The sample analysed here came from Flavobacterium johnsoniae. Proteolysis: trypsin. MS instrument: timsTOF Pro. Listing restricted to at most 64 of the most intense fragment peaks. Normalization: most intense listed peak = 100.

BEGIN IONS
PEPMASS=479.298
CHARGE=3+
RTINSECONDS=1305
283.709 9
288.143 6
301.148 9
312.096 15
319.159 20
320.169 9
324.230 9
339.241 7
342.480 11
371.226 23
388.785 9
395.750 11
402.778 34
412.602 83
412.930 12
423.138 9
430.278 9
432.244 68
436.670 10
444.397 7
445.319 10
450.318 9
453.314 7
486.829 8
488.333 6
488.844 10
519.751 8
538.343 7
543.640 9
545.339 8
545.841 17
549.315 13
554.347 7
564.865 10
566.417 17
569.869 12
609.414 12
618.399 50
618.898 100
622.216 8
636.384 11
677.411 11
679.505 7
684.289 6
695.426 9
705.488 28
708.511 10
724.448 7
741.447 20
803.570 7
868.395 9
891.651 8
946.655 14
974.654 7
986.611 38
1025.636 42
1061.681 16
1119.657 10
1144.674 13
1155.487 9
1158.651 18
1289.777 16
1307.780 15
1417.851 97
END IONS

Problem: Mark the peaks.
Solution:
* 301.148 = y_3-H2O
* 319.159 = y_3
* 339.241 = KPL internal
* 371.226 = y_7++
* 432.244 = y_4
* 549.315 = b_5-H2O
* 569.869 = y_10++
* 618.399 = y_11++
* 636.384 = b_12-H2O++
* 677.411 = b_6-H2O
* 695.426 = b_6
* 741.447 = y_7
* 986.611 = b_9-H2O
* 1025.636 = y_9
* 1289.777 = b_12

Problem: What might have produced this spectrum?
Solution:
  EAPIRKPLVIGDK - probable

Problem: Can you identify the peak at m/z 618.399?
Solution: m/z: 618.399 | Ion: y_11++ | Description: the last 11 residues (PIRKPLVIGDK), charge 2+

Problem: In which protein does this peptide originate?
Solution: Quinol:cytochrome c oxidoreductase quinone-binding subunit 1 (SAMN05444388_101279, A0A1M6RBZ0), residues 6 to 18; number of other genes with the same peptide: 1.